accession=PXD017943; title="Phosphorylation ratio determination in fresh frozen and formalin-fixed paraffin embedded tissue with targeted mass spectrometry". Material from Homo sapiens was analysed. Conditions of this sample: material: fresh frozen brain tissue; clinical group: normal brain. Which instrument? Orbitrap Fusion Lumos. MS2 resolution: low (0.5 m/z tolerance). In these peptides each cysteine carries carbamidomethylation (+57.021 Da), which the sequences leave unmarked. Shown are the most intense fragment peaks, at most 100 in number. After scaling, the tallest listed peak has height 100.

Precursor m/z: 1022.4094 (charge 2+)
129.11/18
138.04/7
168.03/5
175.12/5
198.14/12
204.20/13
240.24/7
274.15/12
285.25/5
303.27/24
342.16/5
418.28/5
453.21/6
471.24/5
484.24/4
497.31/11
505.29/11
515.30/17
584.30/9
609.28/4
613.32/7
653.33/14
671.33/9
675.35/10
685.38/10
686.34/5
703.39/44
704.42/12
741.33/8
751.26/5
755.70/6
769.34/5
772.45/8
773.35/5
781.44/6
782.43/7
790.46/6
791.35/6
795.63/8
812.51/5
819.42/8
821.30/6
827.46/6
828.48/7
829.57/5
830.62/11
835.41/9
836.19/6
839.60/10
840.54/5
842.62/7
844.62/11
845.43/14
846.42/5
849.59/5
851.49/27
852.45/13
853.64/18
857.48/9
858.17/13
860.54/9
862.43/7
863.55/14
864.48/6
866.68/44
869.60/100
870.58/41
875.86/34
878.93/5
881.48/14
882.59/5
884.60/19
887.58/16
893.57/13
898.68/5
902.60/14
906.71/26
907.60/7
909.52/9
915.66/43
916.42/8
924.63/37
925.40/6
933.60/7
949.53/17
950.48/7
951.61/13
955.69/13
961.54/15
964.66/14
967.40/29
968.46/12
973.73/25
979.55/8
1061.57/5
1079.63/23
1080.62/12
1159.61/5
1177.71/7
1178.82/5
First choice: TSSKES[Phospho]S[Phospho]PIPS[Phospho]PTSDRK - 25%; alternatively T[Phospho]SSKESS[Phospho]PIPS[Phospho]PTSDRK - 20%; alternatively TS[Phospho]SKESS[Phospho]PIPS[Phospho]PTSDRK - 15%; alternatively TSS[Phospho]KESS[Phospho]PIPS[Phospho]PTSDRK - 10%
Measured neutral mass: 2042.804 Da
Marked peaks for the leading candidate: 869.60 is y8-H3PO4; 703.39 is y6; 870.58 is y8-H3PO4 M+1; 875.86 is y14-H2O++; 967.40 is y8; 973.73 is prec-H3PO4++; 303.27 is y2; 1079.63 is y10-H3PO4; 129.11 is y1-H2O; 949.53 is y8-H2O or b16++; 515.30 is b5-H2O; 704.42 is y6 M+1; 968.46 is y8 M+1; 505.29 is y4; 685.38 is y6-H2O; 772.45 is y7-H3PO4; 979.55 is b9-H3PO4; 1177.71 is y10; 769.34 is b7-H3PO4; 418.28 is y3; 1159.61 is y10-H2O; 773.35 is y7-H3PO4 M+1; 285.25 is y2-H2O; 1178.82 is y10 M+1; 484.24 is y8++